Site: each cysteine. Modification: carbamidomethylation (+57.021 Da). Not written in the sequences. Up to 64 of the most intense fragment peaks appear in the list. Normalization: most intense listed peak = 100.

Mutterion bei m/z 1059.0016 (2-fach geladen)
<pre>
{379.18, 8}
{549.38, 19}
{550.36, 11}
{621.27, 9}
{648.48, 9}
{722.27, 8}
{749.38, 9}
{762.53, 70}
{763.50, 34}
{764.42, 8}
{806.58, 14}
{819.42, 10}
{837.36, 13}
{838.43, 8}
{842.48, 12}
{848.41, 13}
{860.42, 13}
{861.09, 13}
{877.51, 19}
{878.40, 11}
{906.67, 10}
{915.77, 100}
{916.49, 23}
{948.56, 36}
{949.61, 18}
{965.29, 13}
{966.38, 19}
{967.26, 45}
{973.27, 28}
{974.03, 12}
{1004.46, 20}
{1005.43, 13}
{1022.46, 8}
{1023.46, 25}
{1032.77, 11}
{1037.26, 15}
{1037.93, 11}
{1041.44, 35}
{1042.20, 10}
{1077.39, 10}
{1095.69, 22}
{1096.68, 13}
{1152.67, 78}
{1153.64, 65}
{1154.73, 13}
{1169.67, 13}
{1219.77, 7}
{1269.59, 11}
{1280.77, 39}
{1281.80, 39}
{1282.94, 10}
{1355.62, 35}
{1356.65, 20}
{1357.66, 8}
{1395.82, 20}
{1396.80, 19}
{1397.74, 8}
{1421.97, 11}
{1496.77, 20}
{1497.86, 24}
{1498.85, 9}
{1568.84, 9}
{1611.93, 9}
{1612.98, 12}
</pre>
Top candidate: TADFADTDKGFADNVGIGFR
How sure: confident, 99%
Mods: none; Formula: C93H137N25O32; Intensity explained: 67%; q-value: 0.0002; Protein: Crossover junction endonuclease MUS81-like HHH domain-containing protein (CHLRE_09g388726v5, A0A2K3DDZ0); Protein's organism: Chlamydomonas reinhardtii; Observed mass: 2115.989 Da
Fragment assignments: 379.18 is y3; 549.38 is y5; 621.27 is b6; 648.48 is y6; 722.27 is b7; 762.53 is y7; 763.50 is y7 isotope; 806.58 is y15++; 819.42 is b8-H2O; 837.36 is b8; 838.43 is b8 isotope; 877.51 is y8; 878.40 is y8 isotope; 906.67 is y17-H2O++; 915.77 is y17++; 948.56 is y9; 949.61 is y9 isotope; 973.27 is y18++; 1004.46 is b10-H2O; 1005.43 is b10-H2O isotope; 1022.46 is b10; 1095.69 is y10; 1096.68 is y10 isotope; 1152.67 is y11; 1153.64 is y11 isotope; 1169.67 is b11; 1280.77 is y12; 1281.80 is y12 isotope; 1355.62 is b13; 1356.65 is b13 isotope; 1395.82 is y13; 1396.80 is y13 isotope; 1496.77 is y14; 1568.84 is b15; 1611.93 is y15

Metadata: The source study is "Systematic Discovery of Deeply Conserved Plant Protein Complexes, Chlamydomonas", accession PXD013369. Material from Chlamydomonas reinhardtii was analysed. Peptides were generated by digestion with trypsin. MS2 resolution: low (0.5 m/z tolerance).